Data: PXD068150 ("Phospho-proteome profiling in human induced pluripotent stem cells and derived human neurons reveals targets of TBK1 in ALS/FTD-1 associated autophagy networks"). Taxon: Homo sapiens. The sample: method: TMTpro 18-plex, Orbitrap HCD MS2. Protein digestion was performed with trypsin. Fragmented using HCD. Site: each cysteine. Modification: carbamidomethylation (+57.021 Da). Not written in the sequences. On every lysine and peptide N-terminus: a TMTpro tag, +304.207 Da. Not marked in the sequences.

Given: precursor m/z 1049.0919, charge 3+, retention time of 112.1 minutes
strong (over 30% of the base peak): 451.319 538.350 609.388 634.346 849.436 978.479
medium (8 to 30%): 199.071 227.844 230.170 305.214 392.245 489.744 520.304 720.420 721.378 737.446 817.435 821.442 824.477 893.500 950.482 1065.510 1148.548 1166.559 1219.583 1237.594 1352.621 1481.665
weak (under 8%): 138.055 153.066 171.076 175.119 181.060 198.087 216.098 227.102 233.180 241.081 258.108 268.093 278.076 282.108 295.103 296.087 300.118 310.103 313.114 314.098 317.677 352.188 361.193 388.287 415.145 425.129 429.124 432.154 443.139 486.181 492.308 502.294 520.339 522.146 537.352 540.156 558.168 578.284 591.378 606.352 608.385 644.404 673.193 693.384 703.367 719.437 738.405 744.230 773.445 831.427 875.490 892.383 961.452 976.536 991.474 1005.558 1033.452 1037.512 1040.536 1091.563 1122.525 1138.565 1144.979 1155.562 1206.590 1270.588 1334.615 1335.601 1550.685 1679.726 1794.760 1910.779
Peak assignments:
m/z 451.32: y1+
m/z 538.35: y2+
m/z 609.39: y3+
m/z 737.45: y4+
m/z 824.48: y5+
m/z 991.47: y6+
m/z 392.25: b1+
m/z 520.30: b2+
m/z 634.35: b3+
m/z 721.38: b4+
m/z 849.44: b5+
m/z 978.48: b6+
m/z 1065.51: b7+
m/z 1166.56: b8+
m/z 1237.59: b9+
m/z 1352.62: b10+
m/z 1481.67: b11+
m/z 520.34: y2-H2O+
m/z 591.38: y3-H2O+
m/z 719.44: y4-H2O+
m/z 720.42: y4-NH3+
m/z 893.50: y6-H3PO4+
m/z 1040.54: y7-H3PO4+
m/z 1155.56: y8-H3PO4+
m/z 578.28: y8-H3PO4++
m/z 1270.59: y9-H3PO4+
m/z 502.29: b2-H2O+
m/z 703.37: b4-H2O+
m/z 831.43: b5-H2O+
m/z 961.45: b6-NH3+
m/z 1148.55: b8-H2O+
m/z 1219.58: b9-H2O+
m/z 1334.62: b10-H2O+
m/z 1335.60: b10-NH3+
m/z 1550.69: b12-H3PO4+
m/z 1679.73: b13-H3PO4+
m/z 1794.76: b14-H3PO4+
m/z 492.31: a2+
m/z 606.35: a3+
m/z 693.38: a4+
m/z 821.44: a5+
m/z 950.48: a6+
m/z 1037.51: a7+
m/z 1138.57: a8+
m/z 198.09: int(SQ-H2O)
m/z 216.10: int(SQ)
m/z 258.11: int(QE)
m/z 305.21: tag ion
Best candidate: SQNSQESTADES(ph)EDDM(ox)S(ph)SQASK
P(correct): 98%
Elemental formula: C104[13C]14H193N29[15N]4O60P2S
Theoretical neutral mass: 3144.2613 Da
Cleavages seen: 17 of 21
From protein: Fanconi anemia group D2 protein (FANCD2, Q9BXW9)
Location: 1401-1422
Species: Homo sapiens